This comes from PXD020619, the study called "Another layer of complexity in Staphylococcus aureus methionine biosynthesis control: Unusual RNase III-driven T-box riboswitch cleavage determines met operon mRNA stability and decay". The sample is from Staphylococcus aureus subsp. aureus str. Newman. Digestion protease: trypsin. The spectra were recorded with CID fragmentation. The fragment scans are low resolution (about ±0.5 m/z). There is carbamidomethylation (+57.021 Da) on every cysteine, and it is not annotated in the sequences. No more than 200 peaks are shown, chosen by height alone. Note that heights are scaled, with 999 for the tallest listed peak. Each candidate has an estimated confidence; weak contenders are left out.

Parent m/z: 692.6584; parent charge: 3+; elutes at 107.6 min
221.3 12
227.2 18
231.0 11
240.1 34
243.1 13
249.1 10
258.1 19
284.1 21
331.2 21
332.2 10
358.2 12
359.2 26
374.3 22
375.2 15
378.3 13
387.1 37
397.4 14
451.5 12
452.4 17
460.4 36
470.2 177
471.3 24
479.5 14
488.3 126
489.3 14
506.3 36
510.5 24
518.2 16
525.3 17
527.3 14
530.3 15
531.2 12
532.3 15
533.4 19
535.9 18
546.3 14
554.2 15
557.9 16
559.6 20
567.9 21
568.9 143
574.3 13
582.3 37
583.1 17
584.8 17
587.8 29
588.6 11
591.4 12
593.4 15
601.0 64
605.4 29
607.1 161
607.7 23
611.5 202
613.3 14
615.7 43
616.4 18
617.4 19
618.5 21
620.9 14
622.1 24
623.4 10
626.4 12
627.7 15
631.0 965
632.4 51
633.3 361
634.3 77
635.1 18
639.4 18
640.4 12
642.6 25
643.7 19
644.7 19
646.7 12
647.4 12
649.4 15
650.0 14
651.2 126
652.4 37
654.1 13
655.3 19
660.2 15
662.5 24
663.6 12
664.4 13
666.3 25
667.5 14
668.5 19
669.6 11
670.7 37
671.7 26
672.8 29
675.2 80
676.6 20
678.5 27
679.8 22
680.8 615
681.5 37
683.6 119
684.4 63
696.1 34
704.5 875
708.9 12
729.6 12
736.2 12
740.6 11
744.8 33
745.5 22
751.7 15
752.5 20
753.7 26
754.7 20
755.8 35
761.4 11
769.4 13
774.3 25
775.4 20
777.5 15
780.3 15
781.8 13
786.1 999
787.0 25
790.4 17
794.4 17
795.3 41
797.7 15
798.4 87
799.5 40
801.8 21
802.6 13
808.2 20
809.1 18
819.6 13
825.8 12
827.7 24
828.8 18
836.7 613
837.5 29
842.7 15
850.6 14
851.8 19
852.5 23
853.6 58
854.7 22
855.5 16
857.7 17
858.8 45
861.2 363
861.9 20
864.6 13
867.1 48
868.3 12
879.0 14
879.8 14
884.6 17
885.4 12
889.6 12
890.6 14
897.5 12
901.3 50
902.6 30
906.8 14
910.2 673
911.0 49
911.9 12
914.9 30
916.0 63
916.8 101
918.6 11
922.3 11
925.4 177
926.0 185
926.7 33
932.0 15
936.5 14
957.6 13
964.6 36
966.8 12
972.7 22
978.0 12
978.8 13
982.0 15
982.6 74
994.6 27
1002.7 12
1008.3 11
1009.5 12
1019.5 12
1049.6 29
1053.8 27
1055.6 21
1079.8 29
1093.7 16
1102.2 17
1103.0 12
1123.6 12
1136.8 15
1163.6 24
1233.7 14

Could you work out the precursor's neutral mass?
Evaluating 3 × (m/z − 1.00728) gives 2074.953 Da.

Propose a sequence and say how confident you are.
EQFTYFPNFFHQTGQGK
P(correct): 99%

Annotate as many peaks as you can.
y13(2+) (786.1) | y11(2+) (631.0) | y12(2+) (704.5) | y15(2+) (910.2) | y14(2+) (836.7) | y12(3+) (470.2) | y15(3+) (607.1) | b5-H2O (651.2) | b4-H2O (488.3) | b6-H2O (798.4) | b6-H2O 13C (799.5) | b5-H2O 13C (652.4) | y10(2+) (582.3) | b4 (506.3) | b2-H2O (240.1) | y8 (902.6) | y9 (1049.6) | y10 (1163.6) | b4-H2O 13C (489.3)

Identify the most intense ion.
What appears at m/z 786.1 is y13(2+), namely the last 13 residues (YFPNFFHQTGQGK), charge 2+.

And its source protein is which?
Lipoteichoic acid synthase (ltaS, Q99VQ4), residues 283 to 299.

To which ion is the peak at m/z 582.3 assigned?
Peak at m/z 582.3, assigned y10(2+): the last 10 residues (NFFHQTGQGK), charge 2+.

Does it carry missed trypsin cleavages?
No missed sites.